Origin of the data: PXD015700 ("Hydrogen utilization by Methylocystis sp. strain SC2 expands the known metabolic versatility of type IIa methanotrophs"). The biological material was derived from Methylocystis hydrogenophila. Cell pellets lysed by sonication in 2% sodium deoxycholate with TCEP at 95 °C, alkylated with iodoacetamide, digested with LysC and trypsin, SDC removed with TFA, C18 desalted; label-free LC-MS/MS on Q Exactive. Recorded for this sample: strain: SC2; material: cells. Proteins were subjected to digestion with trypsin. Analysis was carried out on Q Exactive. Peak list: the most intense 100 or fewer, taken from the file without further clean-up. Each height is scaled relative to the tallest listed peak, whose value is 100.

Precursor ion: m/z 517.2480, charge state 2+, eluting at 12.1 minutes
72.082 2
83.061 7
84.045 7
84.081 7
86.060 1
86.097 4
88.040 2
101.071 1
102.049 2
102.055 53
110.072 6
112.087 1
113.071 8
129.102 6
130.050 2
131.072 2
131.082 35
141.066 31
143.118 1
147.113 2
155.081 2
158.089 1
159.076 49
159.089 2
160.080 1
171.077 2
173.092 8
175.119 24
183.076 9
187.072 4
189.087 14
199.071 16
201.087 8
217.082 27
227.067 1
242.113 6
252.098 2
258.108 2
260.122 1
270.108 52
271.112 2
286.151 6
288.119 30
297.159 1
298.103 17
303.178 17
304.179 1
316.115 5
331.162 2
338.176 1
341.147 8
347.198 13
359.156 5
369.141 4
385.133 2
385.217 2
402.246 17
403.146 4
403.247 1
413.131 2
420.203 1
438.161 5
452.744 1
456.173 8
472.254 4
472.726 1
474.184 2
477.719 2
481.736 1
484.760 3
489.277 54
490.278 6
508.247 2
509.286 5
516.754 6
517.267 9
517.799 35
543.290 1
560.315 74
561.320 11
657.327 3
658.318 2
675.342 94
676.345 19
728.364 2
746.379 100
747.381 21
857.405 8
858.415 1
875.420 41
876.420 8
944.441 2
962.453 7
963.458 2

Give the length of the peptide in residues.
It contains 10 residues.

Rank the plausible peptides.
ASEADASVQR
Chance of being right: 99%

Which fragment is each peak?
175.119 -> y1+ | 303.178 -> y2+ | 402.246 -> y3+ | 489.277 -> y4+ | 560.315 -> y5+ | 675.342 -> y6+ | 338.176 -> y6++ | 746.379 -> y7+ | 875.420 -> y8+ | 962.453 -> y9+ | 159.076 -> b2+ | 288.119 -> b3+ | 359.156 -> b4+ | 474.184 -> b5+ | 286.151 -> y2-NH3+ | 385.217 -> y3-NH3+ | 472.254 -> y4-NH3+ | 543.290 -> y5-NH3+ | 657.327 -> y6-H2O+ | 658.318 -> y6-NH3+ | 728.364 -> y7-H2O+ | 857.405 -> y8-H2O+ | 944.441 -> y9-H2O+ | 472.726 -> y9-H2O++ | 141.066 -> b2-H2O+ | 270.108 -> b3-H2O+ | 341.147 -> b4-H2O+ | 456.173 -> b5-H2O+ | 131.082 -> a2+ | 260.122 -> a3+ | 331.162 -> a4+ | 508.247 -> precursor-H2O++ | 173.092 -> int EA-CO | 183.076 -> int EA-H2O | 187.072 -> int AD | 189.087 -> int SE-CO | 199.071 -> int SE-H2O | 201.087 -> int EA | 217.082 -> int SE | 258.108 -> int ADA | 298.103 -> int EAD-H2O | 316.115 -> int EAD | 403.146 -> int SEAD | 72.082 -> imm(V) | 84.045 -> imm(E-H2O) | 88.040 -> imm(D) | 101.071 -> imm(Q) | 102.055 -> imm(E) | 112.087 -> imm(R-NH3) | 160.080 -> b2+ isotope | 271.112 -> b3-H2O+ isotope | 304.179 -> y2+ isotope | 403.247 -> y3+ isotope | 490.278 -> y4+ isotope | 561.320 -> y5+ isotope | 676.345 -> y6+ isotope | 747.381 -> y7+ isotope | 858.415 -> y8-H2O+ isotope | 876.420 -> y8+ isotope | 963.458 -> y9+ isotope

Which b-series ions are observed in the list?
b2, b3, b4 and b5.

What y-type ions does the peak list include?
y1, y2, y3, y4, y5, y6, y7, y8 and y9.

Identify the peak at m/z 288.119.
Peak m/z 288.119 -> b3+: the first 3 residues (ASE), charge 1+.